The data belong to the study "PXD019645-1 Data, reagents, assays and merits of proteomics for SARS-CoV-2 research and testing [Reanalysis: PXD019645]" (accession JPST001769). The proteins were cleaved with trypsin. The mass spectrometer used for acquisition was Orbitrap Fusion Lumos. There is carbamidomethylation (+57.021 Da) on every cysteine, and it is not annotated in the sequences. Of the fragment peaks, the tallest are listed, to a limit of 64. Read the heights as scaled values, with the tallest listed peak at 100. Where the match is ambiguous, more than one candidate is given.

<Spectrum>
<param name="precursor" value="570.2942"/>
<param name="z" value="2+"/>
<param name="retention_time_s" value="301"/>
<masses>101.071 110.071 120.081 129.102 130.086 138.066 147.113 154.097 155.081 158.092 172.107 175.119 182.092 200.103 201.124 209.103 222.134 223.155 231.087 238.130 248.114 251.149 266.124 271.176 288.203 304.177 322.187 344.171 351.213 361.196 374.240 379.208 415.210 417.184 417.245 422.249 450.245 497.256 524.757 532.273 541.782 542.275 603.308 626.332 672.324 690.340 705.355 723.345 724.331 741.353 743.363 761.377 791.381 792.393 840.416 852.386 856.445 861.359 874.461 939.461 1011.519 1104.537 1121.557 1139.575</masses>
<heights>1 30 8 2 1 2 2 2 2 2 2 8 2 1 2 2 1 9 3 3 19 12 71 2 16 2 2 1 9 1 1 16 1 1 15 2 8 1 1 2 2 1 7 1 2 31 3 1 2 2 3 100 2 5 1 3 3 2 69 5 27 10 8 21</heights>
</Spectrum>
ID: GAHLASADELR (prob. 0.99)
Calculated monoisotopic mass: 1138.5731 Da; Precursor mass error: +0.7 ppm; Matched intensity: 86%; Bonds covered: 10 of 10; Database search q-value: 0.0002; Order not fixed by the main ion series: none
Matched peaks: 175.119: y_1 +R, 288.203: y_2 +L, 417.245: y_3 +E, 532.273: y_4 +D, 603.308: y_5 +A, 690.340: y_6 +S, 761.377: y_7 +A, 874.461: y_8 +L, 1011.519: y_9 +H, 541.782: y_10++ +A, 266.124: b_3 +GAH, 379.208: b_4 +L, 450.245: b_5 +A, 723.345: b_8 +SAD, 852.386: b_9 +E, 158.092: y_1-NH3, 271.176: y_2-NH3, 672.324: y_6-H2O, 743.363: y_7-H2O, 856.445: y_8-H2O, 497.256: y_9-H2O++, 248.114: b_3-H2O, 361.196: b_4-H2O, 101.071: a_2, 238.130: a_3, 351.213: a_4, 422.249: a_5, 1139.575: parent, 209.103: internal AH, 223.155: internal HL-CO, 251.149: internal HL, 322.187: internal AHL, 110.071: imm. H